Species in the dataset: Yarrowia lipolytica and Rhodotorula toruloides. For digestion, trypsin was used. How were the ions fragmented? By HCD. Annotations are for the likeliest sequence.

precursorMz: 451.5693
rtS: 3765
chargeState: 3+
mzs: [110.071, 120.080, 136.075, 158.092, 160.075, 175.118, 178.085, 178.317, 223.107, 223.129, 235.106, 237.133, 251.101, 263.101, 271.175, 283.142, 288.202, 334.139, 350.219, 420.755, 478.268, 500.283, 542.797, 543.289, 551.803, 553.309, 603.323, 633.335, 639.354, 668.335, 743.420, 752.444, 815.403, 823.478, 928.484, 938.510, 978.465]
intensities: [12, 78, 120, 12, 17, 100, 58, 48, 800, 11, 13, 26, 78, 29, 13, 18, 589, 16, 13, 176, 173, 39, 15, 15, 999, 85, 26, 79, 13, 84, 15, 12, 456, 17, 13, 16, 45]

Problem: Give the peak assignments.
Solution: 120.080 -> immonium F | 136.075 -> immonium Y | 158.092 -> y1-NH3 | 175.118 -> y1 | 223.107 -> a2 | 235.106 -> internal-FD-CO | 251.101 -> b2 | 263.101 -> internal-FD | 271.175 -> y2-NH3 | 288.202 -> y2 | 334.139 -> internal-FDA | 420.755 -> y7++ | 478.268 -> y8++ | 500.283 -> y4 | 542.797 -> y9-H2O++ | 543.289 -> y9-NH3++ | 551.803 -> y9++ | 633.335 -> y10++ | 639.354 -> y5-NH3 | 752.444 -> y6-NH3 | 823.478 -> y7-NH3 | 938.510 -> y8-NH3

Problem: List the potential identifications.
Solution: SYFDALRPDLR, 99%